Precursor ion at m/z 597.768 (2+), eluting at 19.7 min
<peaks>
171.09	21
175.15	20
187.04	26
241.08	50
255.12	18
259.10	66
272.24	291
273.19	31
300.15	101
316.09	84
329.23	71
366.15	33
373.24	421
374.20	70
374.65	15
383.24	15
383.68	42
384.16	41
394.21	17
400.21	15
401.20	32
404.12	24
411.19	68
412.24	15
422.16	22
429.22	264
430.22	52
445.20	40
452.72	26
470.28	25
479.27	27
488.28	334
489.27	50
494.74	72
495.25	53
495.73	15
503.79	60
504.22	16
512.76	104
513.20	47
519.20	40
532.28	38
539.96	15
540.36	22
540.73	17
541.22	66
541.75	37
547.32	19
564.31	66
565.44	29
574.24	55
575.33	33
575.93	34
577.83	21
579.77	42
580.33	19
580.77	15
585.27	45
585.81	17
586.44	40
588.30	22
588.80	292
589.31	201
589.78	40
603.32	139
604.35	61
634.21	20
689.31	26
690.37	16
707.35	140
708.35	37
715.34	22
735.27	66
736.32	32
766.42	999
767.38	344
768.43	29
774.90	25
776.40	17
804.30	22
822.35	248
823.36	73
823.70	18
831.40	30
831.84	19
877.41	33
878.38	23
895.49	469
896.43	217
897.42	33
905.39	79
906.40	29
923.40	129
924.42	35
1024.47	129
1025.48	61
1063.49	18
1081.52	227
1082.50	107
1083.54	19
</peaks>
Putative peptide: LGEEYDDTPR
ID confidence: confident
Close rivals: none found
Modified residues: none
Explained intensity: 74%
Bonds covered: 9 of 9
Protein match: Transcription termination/antitermination protein NusA (nusA, B7GNA4)
Residues: 78-87
Order not fixed by the main ion series: none
Assignments: 171.09 = b2, 175.15 = y1, 272.24 = y2 or a3, 300.15 = b3, 373.24 = y3, 374.20 = y3 M+1, 401.20 = a4, 411.19 = b4-18, 412.24 = b4-18 M+1, 429.22 = b4, 430.22 = b4 M+1, 470.28 = y4-18, 488.28 = y4, 489.27 = y4 M+1, 512.76 = y8^2, 564.31 = a5, 574.24 = b5-18, 585.27 = y5-18, 588.80 = precursor-18^2, 603.32 = y5, 604.35 = y5 M+1, 689.31 = b6-18, 707.35 = b6, 708.35 = b6 M+1, 766.42 = y6, 767.38 = y6 M+1, 804.30 = b7-18, 822.35 = b7, 823.36 = b7 M+1, 877.41 = y7-18, 895.49 = y7, 896.43 = y7 M+1, 905.39 = b8-18, 906.40 = b8-18 M+1, 923.40 = b8, 924.42 = b8 M+1, 1024.47 = y8, 1025.48 = y8 M+1, 1081.52 = y9, 1082.50 = y9 M+1

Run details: Species listed for the study: Bifidobacterium longum subsp. infantis and Bifidobacterium longum subsp. infantis ATCC 15697 = JCM 1222 = DSM 20088. Experimental condition: strain: ATCC 15697 (UMA 272); material: cells; medium: modified MRS with L-cysteine 0.03% only; time: mid-exponential phase. Proteins were cut into peptides with trypsin. Mass spectrometer used: Orbitrap Fusion. MS2 resolution: low (0.5 m/z tolerance).